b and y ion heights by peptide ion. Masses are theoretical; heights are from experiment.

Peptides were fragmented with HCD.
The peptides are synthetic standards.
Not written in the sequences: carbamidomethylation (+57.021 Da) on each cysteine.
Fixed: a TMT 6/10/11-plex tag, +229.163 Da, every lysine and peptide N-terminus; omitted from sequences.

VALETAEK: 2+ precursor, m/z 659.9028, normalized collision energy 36
990.567=999 [y7],
329.239=865 [b1],
400.276=731 [b2],
376.276=659 [y1],
677.403=618 [y4],
642.402=598 [b4],
806.446=484 [y5],
513.360=453 [b3],
919.530=443 [y6],
576.355=330 [y3],
943.530=309 [b7],
505.318=299 [y2],
743.450=268 [b5],
814.487=237 [b6]

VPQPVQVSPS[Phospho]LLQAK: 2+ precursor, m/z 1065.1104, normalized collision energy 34
1065.591=999 [y7],
329.239=849 [b1],
376.276=679 [y1],
1064.630=509 [b8],
554.350=330 [b3],
447.313=210 [y2],
575.371=150 [y3],
878.530=140 [b6],
688.456=130 [y4],
801.540=130 [y5],
750.471=100 [b5],
977.598=100 [b7],
426.291=50 [b2]

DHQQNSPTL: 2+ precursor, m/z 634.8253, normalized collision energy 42
482.256=999 [b2],
610.315=619 [b3],
345.197=589 [b1],
369.690=310 [b4++],
233.150=300 [y2],
330.202=280 [y3],
852.416=250 [b5],
738.373=220 [b4],
426.712=190 [b5++],
470.228=70 [b6++],
939.448=40 [b6],
417.234=30 [y4],
132.102=20 [y1]

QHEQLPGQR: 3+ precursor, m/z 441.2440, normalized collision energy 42
457.252=999 [y4],
358.229=819 [b1],
495.288=639 [b2],
248.147=410 [b2++],
312.669=390 [b3++],
624.330=360 [b3],
175.119=320 [y1],
360.199=260 [y3],
376.698=210 [b4++],
570.336=160 [y5],
229.130=120 [y4++],
698.394=90 [y6],
752.389=80 [b4],
303.178=40 [y2],
827.437=30 [y7]

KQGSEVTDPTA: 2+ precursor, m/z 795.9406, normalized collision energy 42
494.795=999 [b5++],
652.367=579 [b8++],
288.155=440 [y3],
191.103=310 [y2],
587.428=260 [b1],
988.583=260 [b5],
544.329=200 [b6++],
594.853=110 [b7++],
715.487=90 [b2],
1303.726=90 [b8],
859.540=70 [b4],
1087.651=70 [b6],
772.508=50 [b3],
403.182=30 [y4],
1188.699=30 [b7]

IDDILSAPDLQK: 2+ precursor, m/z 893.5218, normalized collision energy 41
573.308=999 [b3],
829.498=310 [y5],
686.392=260 [b4],
376.276=250 [y1],
458.281=250 [b2],
617.418=250 [y3],
799.476=200 [b5],
886.508=160 [b6],
343.254=120 [b1],
504.334=120 [y2],
900.535=80 [y6],
987.567=80 [y7],
957.545=70 [b7],
1169.625=50 [b9],
1100.651=40 [y8],
732.445=30 [y4],
1213.735=20 [y9],
1328.762=10 [y10]

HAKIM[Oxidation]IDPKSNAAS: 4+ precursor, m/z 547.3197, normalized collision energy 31
428.590=999 [b7+++],
670.731=799 [b12+++],
647.052=509 [b11+++],
642.381=480 [b7++],
580.027=400 [b9+++],
352.553=270 [b5+++],
694.410=260 [b13+++],
609.037=150 [b10+++],
177.087=140 [y2],
528.325=140 [b5++],
106.050=120 [y1],
454.808=100 [b4++],
390.247=90 [b6+++],
398.266=80 [b3++],
303.541=60 [b4+++],
584.867=60 [b6++],
903.510=50 [y7],
452.258=40 [y7++],
367.229=20 [b1],
248.124=10 [y3],
449.199=10 [y5]